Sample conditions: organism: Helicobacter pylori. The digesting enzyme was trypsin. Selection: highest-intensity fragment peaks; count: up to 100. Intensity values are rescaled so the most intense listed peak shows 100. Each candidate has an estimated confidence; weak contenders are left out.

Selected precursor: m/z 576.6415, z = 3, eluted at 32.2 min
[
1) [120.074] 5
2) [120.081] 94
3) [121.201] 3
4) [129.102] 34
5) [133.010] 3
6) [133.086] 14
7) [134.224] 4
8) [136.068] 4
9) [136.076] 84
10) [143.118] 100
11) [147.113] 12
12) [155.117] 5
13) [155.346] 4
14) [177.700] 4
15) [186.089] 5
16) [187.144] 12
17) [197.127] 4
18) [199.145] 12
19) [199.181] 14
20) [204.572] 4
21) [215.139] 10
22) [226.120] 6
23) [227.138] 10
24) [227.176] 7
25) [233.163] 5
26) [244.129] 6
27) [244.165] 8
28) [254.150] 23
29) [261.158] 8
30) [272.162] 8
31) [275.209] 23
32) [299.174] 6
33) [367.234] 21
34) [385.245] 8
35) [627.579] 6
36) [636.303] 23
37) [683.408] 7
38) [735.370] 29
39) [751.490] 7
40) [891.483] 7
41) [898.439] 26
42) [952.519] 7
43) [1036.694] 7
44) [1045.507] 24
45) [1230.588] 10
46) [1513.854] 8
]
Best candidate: (cam)-LTLLGQFYVMDDKK
Estimated probability: 70%
Identified fragments: [(120.081, "imm. F"), (129.102, "y1-H2O"), (136.076, "imm. Y"), (143.118, "a1"), (147.113, "y1"), (186.089, "int. GQ"), (187.144, "int. TL-CO"), (197.127, "int. TL-H2O"), (199.181, "int. LL-CO"), (215.139, "int. TL"), (227.176, "int. LL"), (244.129, "y4-H2O²⁺"), (244.165, "a2"), (254.150, "b2-H2O"), (272.162, "b2"), (275.209, "y2"), (299.174, "int. LGQ"), (367.234, "b3-H2O"), (385.245, "b3"), (636.303, "y5"), (683.408, "b6"), (735.370, "y6"), (898.439, "y7"), (1045.507, "y8"), (1230.588, "y10")]